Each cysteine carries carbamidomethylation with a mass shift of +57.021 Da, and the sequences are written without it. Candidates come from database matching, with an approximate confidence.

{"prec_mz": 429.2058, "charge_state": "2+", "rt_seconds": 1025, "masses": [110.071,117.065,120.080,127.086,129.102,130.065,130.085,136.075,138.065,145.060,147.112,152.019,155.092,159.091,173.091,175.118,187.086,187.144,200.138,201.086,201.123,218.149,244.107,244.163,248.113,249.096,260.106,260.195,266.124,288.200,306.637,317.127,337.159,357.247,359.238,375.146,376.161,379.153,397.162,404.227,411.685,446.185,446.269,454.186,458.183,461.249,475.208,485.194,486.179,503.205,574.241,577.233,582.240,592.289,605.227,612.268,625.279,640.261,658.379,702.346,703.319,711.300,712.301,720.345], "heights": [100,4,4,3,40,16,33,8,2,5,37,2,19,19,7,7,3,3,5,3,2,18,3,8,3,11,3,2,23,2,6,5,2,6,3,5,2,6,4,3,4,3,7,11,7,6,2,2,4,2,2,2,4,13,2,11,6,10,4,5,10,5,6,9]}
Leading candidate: HQMGWAK - 0.99
Elemental formula: C38H56N12O9S | Monoisotopic mass: 856.4014 Da | Mass error: -5.1 ppm | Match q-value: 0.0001 | Source protein: Guanine nucleotide-binding protein-like 3-like protein (GNL3L, Q9NVN8) | Protein positions: 496-502 | Stretches of unproven order: none
Explained peaks: 110.07 = imm. H | 129.10 = y1-H2O | 130.09 = y1-NH3 | 147.11 = y1 | 159.09 = imm. W | 200.14 = y2-H2O | 201.12 = y2-NH3 | 218.15 = y2 | 244.11 = internal-GW | 248.11 = b2-H2O | 249.10 = b2-NH3 | 260.11 = internal-QM | 266.12 = b2 | 317.13 = internal-QMG | 375.15 = internal-MGW | 379.15 = b3-H2O | 397.16 = b3 | 404.23 = y3 | 446.19 = internal-MGWA | 454.19 = b4 | 461.25 = y4 | 503.21 = internal-QMGW | 592.29 = y5 | 612.27 = a5 | 640.26 = b5 | 703.32 = y6-NH3 | 711.30 = b6 | 720.35 = y6

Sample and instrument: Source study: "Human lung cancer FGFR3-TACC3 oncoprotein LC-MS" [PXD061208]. Sample species: Homo sapiens. Experimental condition: strain: A549; material: cell lysate immunoprecipitate; genotype: FGFR3 overexpression; extract: anti-FLAG immunoprecipitation. Proteolysis was carried out with trypsin. MS/MS on Orbitrap Exploris 480, fragmentation by HCD.